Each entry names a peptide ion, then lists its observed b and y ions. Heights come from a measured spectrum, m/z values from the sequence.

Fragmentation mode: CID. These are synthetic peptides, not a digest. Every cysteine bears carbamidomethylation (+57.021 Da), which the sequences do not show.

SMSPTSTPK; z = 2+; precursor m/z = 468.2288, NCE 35
- 219.0798 (320) b2
- 244.1656 (30) y2
- 306.1118 (150) b3
- 315.6765 (30) y6 2+
- 345.2133 (10) y3
- 359.1925 (180) y7 2+
- 424.7128 (20) y8 2+
- 432.2453 (20) y4
- 533.2930 (20) y5
- 630.3457 (340) y6
- 692.2920 (20) b7
- 717.3777 (999) y7

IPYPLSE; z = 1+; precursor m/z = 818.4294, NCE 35
- 235.0925 (30) y2
- 348.1765 (30) y3
- 374.2074 (110) b3
- 445.2293 (999) y4
- 471.2602 (130) b4
- 584.3442 (160) b5
- 608.2926 (460) y5
- 671.3763 (110) b6
- 705.3454 (430) y6

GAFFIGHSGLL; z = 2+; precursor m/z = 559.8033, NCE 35
- 245.1860 (50) y2
- 276.1343 (120) b3
- 389.2395 (80) y4
- 422.2398 (20) y8 2+
- 423.2027 (200) b4
- 437.7140 (80) b9 2+
- 494.2560 (999) b10 2+
- 495.7740 (589) y9 2+
- 526.2984 (90) y5
- 531.2925 (40) y10 2+
- 536.2867 (549) b5
- 583.3198 (679) y6
- 593.3082 (50) b6
- 696.4039 (430) y7
- 730.3671 (150) b7
- 817.3992 (40) b8
- 843.4723 (280) y8
- 874.4206 (220) b9
- 987.5047 (919) b10
- 990.5407 (40) y9

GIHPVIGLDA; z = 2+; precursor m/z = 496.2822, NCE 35
- 171.1128 (10) b2
- 205.0819 (220) y2
- 308.1717 (50) b3
- 318.1660 (20) y3
- 375.1874 (70) y4
- 394.2449 (110) b8 2+
- 411.2294 (20) y8 2+
- 451.7584 (999) b9 2+
- 467.7715 (130) y9 2+
- 488.2715 (140) y5
- 504.2929 (80) b5
- 617.3770 (190) b6
- 674.3984 (60) b7
- 684.3926 (90) y7
- 787.4825 (539) b8
- 902.5094 (80) b9